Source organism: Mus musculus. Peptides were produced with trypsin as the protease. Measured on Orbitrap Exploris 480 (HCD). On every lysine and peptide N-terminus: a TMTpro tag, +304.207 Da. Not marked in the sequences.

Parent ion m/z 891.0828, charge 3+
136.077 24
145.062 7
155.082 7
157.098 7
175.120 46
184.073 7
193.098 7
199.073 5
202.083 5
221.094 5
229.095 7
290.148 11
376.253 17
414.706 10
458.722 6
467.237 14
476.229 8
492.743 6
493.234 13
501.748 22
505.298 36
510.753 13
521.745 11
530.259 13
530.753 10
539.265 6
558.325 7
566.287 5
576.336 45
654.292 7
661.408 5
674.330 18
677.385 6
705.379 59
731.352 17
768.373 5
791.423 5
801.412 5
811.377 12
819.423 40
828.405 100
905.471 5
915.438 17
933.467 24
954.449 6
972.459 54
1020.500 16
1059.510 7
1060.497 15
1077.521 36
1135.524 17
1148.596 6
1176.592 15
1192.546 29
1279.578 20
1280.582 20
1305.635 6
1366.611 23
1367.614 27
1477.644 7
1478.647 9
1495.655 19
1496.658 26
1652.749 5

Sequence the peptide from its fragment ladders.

With m/z 891.0828 and charge 3+, the precursor has a neutral mass of 2670.227 Da.

y ions in order from the C-terminus, measured from water plus a proton (19.018):
y1 175.120: +156.102 = R
y2 290.148: +115.028 = D
y3 476.229: +186.081 = W
y5 674.330: +198.101 = a gap that may be P + T (this step gives no order)
y6 731.352: +57.022 = G
y7 828.405: +97.053 = P
y8 915.438: +87.033 = S
y9 972.459: +57.021 = G
y10 1135.524: +163.065 = Y
y11 1192.546: +57.022 = G
y12 1279.578: +87.032 = S
y13 1366.611: +87.033 = S
y14 1495.655: +129.044 = E
Gap between the last y ion and the whole peptide (MH+): 1175.58 = residues left unassigned

b-ion series, N-terminus onward, starting at 1.007 (a proton):
b1 376.253: +375.246 = A with the terminal +304.21
b2 505.298: +129.045 = E
b3 576.336: +71.038 = A
b4 705.379: +129.043 = E
b5 819.423: +114.044 = N
b6 933.467: +114.044 = N
b7 1020.500: +87.033 = S
b8 1077.521: +57.021 = G
b9 1176.592: +99.071 = V
b10 1305.635: +129.043 = E

Partial sequence: AEAENNSGVESSGYGSPG[198.101]WDR.

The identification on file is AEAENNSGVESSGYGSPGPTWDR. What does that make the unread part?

198.101: PT, 198.100 by calculation
Total: 2670.212 Da calculated, 2670.227 Da from the precursor.

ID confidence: 0.99
Annotated peaks: imm(Y) at 136.077; internal-SG at 145.062; internal-PG at 155.082; internal-GV at 157.098; y1 at 175.120; internal-NS-H2O at 184.073; internal-GY-CO at 193.098; internal-NS at 202.083; internal-GY at 221.094; internal-NN at 229.095; y2 at 290.148; b1 at 376.253; y7 2+ at 414.706; y3 at 476.229; b2 at 505.298; internal-PGPTW at 539.265; b3-H2O at 558.325; b3 at 576.336; internal-PGPTWD at 654.292; y5 at 674.330; a4 at 677.385; b4 at 705.379; y6 at 731.352; a5 at 791.423; b5-H2O at 801.412; y7-NH3 at 811.377; b5 at 819.423; y7 at 828.405; a6 at 905.471; y8 at 915.438; b6 at 933.467; y9-H2O at 954.449; y9 at 972.459; b7 at 1020.500; b8-H2O at 1059.510; b8-NH3 at 1060.497; b8 at 1077.521; y10 at 1135.524; a9 at 1148.596; b9 at 1176.592; y11 at 1192.546; y12 at 1279.578; y12 iso1 at 1280.582; b10 at 1305.635; y13 at 1366.611; y13 iso1 at 1367.614; y14-H2O at 1477.644; y14-H2O iso1 at 1478.647; y14 at 1495.655; y14 iso1 at 1496.658